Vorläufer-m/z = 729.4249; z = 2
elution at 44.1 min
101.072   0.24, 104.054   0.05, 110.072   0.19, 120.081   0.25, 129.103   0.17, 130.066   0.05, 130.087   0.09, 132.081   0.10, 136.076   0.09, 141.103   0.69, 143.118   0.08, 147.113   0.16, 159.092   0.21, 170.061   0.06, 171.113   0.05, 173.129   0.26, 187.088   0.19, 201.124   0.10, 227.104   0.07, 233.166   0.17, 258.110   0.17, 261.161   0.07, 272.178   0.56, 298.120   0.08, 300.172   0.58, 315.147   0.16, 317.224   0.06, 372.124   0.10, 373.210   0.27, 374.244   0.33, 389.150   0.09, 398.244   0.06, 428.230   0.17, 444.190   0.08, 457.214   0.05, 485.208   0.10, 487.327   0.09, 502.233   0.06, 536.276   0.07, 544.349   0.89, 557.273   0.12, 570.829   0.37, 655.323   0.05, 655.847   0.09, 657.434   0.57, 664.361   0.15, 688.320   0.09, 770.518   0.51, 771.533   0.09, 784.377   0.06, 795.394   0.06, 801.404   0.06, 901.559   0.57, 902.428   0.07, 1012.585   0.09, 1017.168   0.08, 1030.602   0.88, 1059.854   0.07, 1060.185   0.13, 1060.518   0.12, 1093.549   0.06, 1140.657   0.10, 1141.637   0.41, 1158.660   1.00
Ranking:
1) LWQEMLIGIGGIK - 90%
PTMs: none; Chemical formula: C68H112N16O17S; Theoretical neutral mass: 1456.8112 Da; Precursor mass error: +16.5 ppm; Share of listed intensity explained: 70%; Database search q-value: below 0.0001; Species: Nitratidesulfovibrio vulgaris; Neutral mass: 1456.835 Da; Stretches of unproven order: L1-W2, G10-I12
Peaks accounted for: 101.07 imm. Q | 104.05 imm. M | 129.10 y1-H2O | 130.09 y1-NH3 | 143.12 int IG-CO | 147.11 y1 | 159.09 imm. W | 171.11 int IG | 258.11 int QE | 272.18 a2 | 300.17 b2 | 315.15 int WQ | 374.24 y4 | 389.15 int QEM | 428.23 b3 | 444.19 int WQE | 487.33 y5 | 502.23 int QEML | 544.35 y6 | 557.27 b4 | 570.83 y11-H2O++ | 657.43 y7 | 664.36 y12-NH3++ | 688.32 b5 | 770.52 y8 | 784.38 b6-NH3 | 801.40 b6 | 901.56 y9 | 1012.59 y10-H2O | 1030.60 y10 | 1140.66 y11-H2O | 1141.64 y11-NH3 | 1158.66 y11

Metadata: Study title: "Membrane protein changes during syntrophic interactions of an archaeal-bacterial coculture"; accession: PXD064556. The study's record names Nitratidesulfovibrio vulgaris str. Hildenborough and Methanococcus maripaludis S2. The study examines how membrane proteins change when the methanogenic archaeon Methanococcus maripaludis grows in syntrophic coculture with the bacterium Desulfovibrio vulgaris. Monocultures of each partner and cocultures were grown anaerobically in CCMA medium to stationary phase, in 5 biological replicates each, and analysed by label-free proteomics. Recorded for this sample: material: whole cells; medium: CCMA medium, anaerobic, 37 °C; time: stationary phase. The peptides result from digestion with trypsin. Instrument used: Orbitrap Exploris 480. Fragmentation used: HCD.